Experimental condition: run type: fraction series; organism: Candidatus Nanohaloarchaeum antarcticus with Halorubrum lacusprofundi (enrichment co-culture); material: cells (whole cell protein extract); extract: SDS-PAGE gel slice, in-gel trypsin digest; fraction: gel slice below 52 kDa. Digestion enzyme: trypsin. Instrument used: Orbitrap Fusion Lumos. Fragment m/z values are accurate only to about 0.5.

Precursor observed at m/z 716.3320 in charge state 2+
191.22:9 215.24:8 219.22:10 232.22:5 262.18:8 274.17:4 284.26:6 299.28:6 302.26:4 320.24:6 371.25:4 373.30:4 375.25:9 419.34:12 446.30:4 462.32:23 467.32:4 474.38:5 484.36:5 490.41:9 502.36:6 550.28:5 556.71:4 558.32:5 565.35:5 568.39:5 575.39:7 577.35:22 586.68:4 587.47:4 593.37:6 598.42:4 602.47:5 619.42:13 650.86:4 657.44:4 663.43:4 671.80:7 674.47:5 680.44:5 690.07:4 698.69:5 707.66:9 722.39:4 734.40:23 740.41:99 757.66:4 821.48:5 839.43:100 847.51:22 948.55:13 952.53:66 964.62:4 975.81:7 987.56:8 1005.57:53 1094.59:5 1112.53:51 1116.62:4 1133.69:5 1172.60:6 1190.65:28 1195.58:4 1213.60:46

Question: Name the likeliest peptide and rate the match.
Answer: AFTC(cam)LVYDTEGR (0.99)

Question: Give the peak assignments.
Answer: 191.22: a2+, 215.24: y2-NH3+, 219.22: b2+, 232.22: y2+, 302.26: b3-H2O+, 320.24: b3+, 462.32: y4+, 565.35: a5+, 575.39: b5-H2O+, 577.35: y5+, 593.37: b5+, 674.47: b6-H2O+, 707.66: precursor-H2O++, 722.39: y6-H2O+, 740.41: y6+, 821.48: y7-H2O+, 839.43: y7+, 952.53: y8+, 1094.59: y9-H2O+, 1112.53: y9+, 1172.60: a10+, 1195.58: y10-H2O+, 1213.60: y10+